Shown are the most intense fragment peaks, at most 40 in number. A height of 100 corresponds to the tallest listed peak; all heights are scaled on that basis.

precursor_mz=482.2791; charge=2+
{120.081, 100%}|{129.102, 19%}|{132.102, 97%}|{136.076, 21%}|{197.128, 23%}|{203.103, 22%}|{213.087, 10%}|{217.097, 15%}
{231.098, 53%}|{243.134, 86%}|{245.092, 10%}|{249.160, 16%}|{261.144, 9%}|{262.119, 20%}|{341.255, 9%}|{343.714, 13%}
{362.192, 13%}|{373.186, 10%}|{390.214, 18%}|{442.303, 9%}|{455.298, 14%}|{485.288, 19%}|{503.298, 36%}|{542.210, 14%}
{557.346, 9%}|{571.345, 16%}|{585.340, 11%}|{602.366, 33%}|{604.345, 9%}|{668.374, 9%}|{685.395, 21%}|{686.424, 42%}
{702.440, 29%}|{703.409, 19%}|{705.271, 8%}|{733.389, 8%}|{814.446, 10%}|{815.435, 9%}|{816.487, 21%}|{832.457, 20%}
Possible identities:
1. FNKLVTEL: 99%
Theoretical neutral mass: 962.5437 Da; Mass error: -0.0 ppm; Taxon: Homo sapiens; Precursor neutral mass: 962.544 Da; Stretches of unproven order: none
Fragment matches: 120.081 [Imm-F] | 132.102 [y(1)] | 203.103 [internal TE-CO] | 213.087 [internal TE-H2O] | 231.098 [internal TE] | 243.134 [y(2)-H2O] | 245.092 [b(2)-NH3] | 261.144 [y(2)] | 262.119 [b(2)] | 341.255 [internal KLV] | 362.192 [y(3)] | 373.186 [b(3)-NH3] | 390.214 [b(3)] | 442.303 [internal KLVT] | 455.298 [internal NKLV] | 485.288 [b(4)-H2O] | 503.298 [b(4)] | 585.340 [b(5)-NH3] | 602.366 [b(5)] | 702.440 [y(6)] | 703.409 [b(6)] | 814.446 [b(7)-H2O] | 815.435 [b(7)-NH3] | 816.487 [y(7)] | 832.457 [b(7)]

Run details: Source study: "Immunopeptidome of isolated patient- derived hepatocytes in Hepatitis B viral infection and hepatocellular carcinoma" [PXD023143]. Derived from Homo sapiens. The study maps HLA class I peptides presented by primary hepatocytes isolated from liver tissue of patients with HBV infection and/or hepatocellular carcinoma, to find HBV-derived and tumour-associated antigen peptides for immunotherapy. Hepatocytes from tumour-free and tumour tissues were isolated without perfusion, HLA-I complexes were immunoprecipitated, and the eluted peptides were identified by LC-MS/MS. Conditions of this sample: extract: HLA-I bound peptides (immunoprecipitation). The peptides were analyzed without enzymatic digestion. MS/MS on Orbitrap Fusion Lumos, fragmentation by HCD.